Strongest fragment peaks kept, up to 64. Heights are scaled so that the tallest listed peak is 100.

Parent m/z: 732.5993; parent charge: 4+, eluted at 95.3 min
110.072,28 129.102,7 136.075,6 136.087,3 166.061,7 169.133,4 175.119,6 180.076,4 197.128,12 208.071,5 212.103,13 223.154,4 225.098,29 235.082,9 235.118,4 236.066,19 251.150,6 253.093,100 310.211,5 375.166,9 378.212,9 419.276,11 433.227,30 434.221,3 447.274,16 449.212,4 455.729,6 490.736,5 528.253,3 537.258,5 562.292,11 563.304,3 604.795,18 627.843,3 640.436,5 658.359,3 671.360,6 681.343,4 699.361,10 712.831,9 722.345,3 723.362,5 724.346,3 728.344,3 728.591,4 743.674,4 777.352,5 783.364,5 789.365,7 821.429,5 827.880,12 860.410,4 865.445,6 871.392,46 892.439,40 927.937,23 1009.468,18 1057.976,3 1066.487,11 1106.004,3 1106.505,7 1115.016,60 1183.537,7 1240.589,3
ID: DHPVIHPNYLSTETDVEDFRQC(+57.02)VR
Estimated probability: 99%
Modifications: carbamidomethylation on C22
Backbone bonds with an ion: 17 of 23
Organism: Mus musculus
Measured neutral mass: 2926.368 Da
Order not shown by the fragments: D1-H2, P3-V4, T14-D15, V16-E17, F19-R20, C22-V23
What each peak is: Imm-H = 110.072, Imm-Y = 136.075, internal PV-CO = 169.133, y(1) = 175.119, internal PV = 197.128, internal PN = 212.103, internal IH-CO = 223.154, a(2) = 225.098, b(2)-H2O = 235.082, internal HP = 235.118, internal IH = 251.150, b(2) = 253.093, internal PVI = 310.211, internal PNY = 375.166, y(6)++ = 433.227, y(3) = 434.221, internal HPVI = 447.274, b(4) = 449.212, b(8)++ = 455.729, y(7)++ = 490.736, b(9)-H2O++ = 528.253, b(9)++ = 537.258, b(5) = 562.292, y(9)++ = 604.795, a(6) = 671.360, b(6)-H2O = 681.343, b(6) = 699.361, y(11)++ = 712.831, p-NH3++++ = 728.344, p-NH3++++ 13C = 728.591, y(18)+++ = 743.674, y(12)++ = 777.352, b(20)+++ = 789.365, y(13)++ = 827.880, b(15)++ = 860.410, y(6) = 865.445, y(14)++ = 871.392, y(22)+++ = 892.439, y(15)++ = 927.937, y(16)++ = 1009.468, y(17)-NH3++ = 1057.976, y(17)++ = 1066.487, y(18)-H2O++ = 1106.004, y(18)-NH3++ = 1106.505, y(18)++ = 1115.016, b(20)++ = 1183.537

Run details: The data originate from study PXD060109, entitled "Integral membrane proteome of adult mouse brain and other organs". This one is from Mus musculus. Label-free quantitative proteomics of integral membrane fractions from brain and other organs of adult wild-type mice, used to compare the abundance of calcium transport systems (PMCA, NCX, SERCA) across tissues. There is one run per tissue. The peptides come from proteins digested with trypsin.